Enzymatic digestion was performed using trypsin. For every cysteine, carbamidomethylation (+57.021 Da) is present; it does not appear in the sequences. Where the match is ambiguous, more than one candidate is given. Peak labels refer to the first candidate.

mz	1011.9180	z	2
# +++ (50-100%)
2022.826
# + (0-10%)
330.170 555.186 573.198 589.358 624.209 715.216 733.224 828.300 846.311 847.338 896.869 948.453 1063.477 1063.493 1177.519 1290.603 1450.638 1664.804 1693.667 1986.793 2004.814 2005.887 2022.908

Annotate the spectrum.
y5 589.358, y8 +DDE 948.453, y9 +D 1063.477, y10 +N 1177.519, y11 +L 1290.603, y12 +C 1450.638, y13 +Y(+79.97) 1693.667, y13++ 847.338, y14++ +V 896.869, b3 +ETV 330.170, b4 +Y(+79.97) 573.198, b5 +C 733.224, b6 +L 846.311, b4-H2O 555.186, b5-H2O 715.216, b6-H2O 828.300, precursor 2022.826

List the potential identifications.
ETVY(+79.97)CLNDDDETEVLK (confidence 0.99)

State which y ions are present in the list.
y5, y8, y9, y10, y11, y12, y13 and y14.

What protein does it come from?
X-ray repair cross-complementing protein 5 (XRCC5, P13010), residues 292 to 307.